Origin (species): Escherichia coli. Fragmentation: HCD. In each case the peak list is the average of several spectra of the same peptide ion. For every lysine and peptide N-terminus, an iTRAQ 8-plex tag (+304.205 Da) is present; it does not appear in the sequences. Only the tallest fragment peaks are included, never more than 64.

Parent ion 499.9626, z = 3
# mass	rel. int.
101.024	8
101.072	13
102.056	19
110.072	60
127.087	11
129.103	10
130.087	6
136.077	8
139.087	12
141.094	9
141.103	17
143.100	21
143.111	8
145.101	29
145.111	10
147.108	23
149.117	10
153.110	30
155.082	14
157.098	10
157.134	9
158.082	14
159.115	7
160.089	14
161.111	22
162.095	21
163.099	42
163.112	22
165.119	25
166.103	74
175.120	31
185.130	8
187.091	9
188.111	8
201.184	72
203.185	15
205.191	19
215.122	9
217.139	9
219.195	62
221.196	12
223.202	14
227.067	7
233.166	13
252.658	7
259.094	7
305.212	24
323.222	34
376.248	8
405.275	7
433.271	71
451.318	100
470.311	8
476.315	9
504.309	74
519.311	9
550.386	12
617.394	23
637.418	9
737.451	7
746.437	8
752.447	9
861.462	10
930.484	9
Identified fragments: 451.318 y1 +K | 550.386 y2 +V | 637.418 y3 +S | 752.447 y4 +D | 433.271 b1 +Q | 504.309 b2 +A | 617.394 b3 +L | 746.437 b4 +E | 861.462 b5 +D | 930.484 b6-H2O | 405.275 a1 | 476.315 a2 | 101.072 Q immonium | 102.056 E immonium | 305.212 tag ion
Interpretation: QALEDSVK (high)
Mods: only the fixed ones | Chemical formula: C51[13C]14H112N16[15N]2O21 | Calculated monoisotopic mass: 1496.8660 Da | Bonds covered: 7 of 7 | Taxon: Escherichia coli